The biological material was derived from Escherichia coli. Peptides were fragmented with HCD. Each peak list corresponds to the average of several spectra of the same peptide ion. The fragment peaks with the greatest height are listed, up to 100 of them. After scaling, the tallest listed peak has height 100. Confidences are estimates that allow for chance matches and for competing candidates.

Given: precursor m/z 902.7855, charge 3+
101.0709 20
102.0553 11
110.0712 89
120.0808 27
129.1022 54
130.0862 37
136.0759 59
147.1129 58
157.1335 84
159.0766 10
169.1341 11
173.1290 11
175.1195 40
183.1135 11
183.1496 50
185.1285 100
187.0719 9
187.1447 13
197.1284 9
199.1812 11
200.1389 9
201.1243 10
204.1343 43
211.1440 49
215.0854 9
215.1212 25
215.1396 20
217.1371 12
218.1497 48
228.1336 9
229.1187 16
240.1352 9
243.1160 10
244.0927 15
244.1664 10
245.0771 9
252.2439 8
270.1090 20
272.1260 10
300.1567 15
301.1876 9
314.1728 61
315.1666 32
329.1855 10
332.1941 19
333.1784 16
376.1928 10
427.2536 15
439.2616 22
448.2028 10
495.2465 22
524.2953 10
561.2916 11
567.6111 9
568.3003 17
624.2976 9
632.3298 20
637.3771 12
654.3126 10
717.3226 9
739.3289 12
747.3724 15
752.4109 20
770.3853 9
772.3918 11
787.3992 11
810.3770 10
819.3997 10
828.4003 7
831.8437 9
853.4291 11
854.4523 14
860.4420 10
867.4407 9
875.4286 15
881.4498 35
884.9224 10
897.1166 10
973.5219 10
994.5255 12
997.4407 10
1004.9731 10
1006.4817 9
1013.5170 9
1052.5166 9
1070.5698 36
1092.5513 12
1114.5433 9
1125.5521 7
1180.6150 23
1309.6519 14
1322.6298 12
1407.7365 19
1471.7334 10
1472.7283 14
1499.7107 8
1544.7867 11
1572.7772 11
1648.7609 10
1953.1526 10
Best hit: AIELLGTM(ox)QGGYNIHPLIDALDDAK plus a sodium ion in place of a proton (+21.982 Da), site not determined (98%)
Source protein: Aconitate hydratase B (acnB, P36683); Location: 86-110
Peak labels:
101.0709 imm(Q)
102.0553 imm(E)
110.0712 imm(H)
129.1022 y1-H2O
130.0862 y1-NH3
136.0759 imm(Y)
147.1129 y1
157.1335 a2
185.1285 b2
200.1389 y2-H2O
201.1243 y2-NH3
218.1497 y2
300.1567 int ALD
314.1728 b3
315.1666 y3-H2O
333.1784 y3
427.2536 b4
448.2028 y4
561.2916 y5
632.3298 y6
867.4407 y16++
881.4498 p-CH4SO+++
897.1166 p-NH3+++
973.5219 b9
1004.9731 y18++
1013.5170 b10-NH3
1092.5513 y10
1309.6519 y24-NH3++